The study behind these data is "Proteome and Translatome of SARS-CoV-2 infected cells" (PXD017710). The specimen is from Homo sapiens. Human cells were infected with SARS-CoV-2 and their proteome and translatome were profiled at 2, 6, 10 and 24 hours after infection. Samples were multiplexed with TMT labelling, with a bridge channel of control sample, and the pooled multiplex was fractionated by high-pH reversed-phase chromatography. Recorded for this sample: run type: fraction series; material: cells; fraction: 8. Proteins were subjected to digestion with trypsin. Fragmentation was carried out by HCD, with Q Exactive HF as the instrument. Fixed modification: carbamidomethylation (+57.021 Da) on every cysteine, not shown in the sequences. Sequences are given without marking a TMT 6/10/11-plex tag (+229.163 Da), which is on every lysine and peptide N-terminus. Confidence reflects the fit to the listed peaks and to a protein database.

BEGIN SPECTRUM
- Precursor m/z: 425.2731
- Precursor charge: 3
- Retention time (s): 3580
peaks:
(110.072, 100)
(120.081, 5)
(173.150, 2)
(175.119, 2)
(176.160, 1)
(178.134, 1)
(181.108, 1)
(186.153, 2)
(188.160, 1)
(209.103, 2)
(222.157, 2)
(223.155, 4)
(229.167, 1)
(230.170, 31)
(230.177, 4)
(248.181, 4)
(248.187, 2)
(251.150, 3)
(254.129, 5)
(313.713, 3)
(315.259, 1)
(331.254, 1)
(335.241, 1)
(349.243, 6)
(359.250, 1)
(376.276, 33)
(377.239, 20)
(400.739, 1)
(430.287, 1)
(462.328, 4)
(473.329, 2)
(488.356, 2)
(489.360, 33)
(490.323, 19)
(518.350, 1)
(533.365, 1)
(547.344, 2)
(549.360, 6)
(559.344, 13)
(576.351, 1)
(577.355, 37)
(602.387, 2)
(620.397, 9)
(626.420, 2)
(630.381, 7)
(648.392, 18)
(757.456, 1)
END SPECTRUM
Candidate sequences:
#1 FLSAHLK (confidence 0.99)
PTMs: only the fixed ones; Theoretical neutral mass: 1272.7960 Da; Share of listed intensity explained: 89%; Bond coverage: 6 of 6; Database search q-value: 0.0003; Protein's organism: Homo sapiens; Measured neutral mass: 1272.797 Da; Order not fixed by the main ion series: none
Labelled peaks:
m/z 110.072: H immonium
m/z 120.081: F immonium
m/z 181.108: int(AH-CO)
m/z 209.103: int(AH)
m/z 223.155: int(HL-CO)
m/z 230.170: tag ion
m/z 251.150: int(HL)
m/z 313.713: y3(2+)
m/z 349.243: a1
m/z 359.250: y1-NH3
m/z 376.276: y1
m/z 377.239: b1
m/z 462.328: a2
m/z 489.360: y2
m/z 490.323: b2
m/z 549.360: a3
m/z 559.344: b3-H2O
m/z 577.355: b3
m/z 620.397: a4
m/z 626.420: y3
m/z 630.381: b4-H2O
m/z 648.392: b4